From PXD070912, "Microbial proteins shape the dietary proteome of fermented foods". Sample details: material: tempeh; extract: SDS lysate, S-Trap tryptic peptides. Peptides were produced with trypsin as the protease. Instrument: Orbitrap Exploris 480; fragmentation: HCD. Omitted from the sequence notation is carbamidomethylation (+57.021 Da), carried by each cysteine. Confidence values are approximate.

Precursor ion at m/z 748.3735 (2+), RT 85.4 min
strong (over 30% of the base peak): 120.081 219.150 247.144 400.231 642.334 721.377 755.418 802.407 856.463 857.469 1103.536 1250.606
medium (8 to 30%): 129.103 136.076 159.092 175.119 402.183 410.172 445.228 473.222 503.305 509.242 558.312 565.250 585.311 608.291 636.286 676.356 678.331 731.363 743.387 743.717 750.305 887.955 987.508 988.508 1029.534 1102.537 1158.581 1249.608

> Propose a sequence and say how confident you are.
VFFDMTIGGQPAGR
Confidence: very high
Other candidates: none in contention

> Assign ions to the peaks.
immonium F = 120.081, y1 = 175.119, a2 = 219.150, b2 = 247.144, y4 = 400.231, internal FFD = 410.172, b4 = 509.242, y6 = 585.311, y7 = 642.334, y8 = 755.418, y9 = 856.463, y10 = 987.508, y11 = 1102.537, y12 = 1249.608

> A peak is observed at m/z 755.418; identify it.
The peak at m/z 755.418 is assigned to y8, which represents the last 8 residues (IGGQPAGR), charge 1+.

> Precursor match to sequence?
A theoretical m/z of 748.3717 puts the error at +2.3 ppm.

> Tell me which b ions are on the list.
b2 and b4.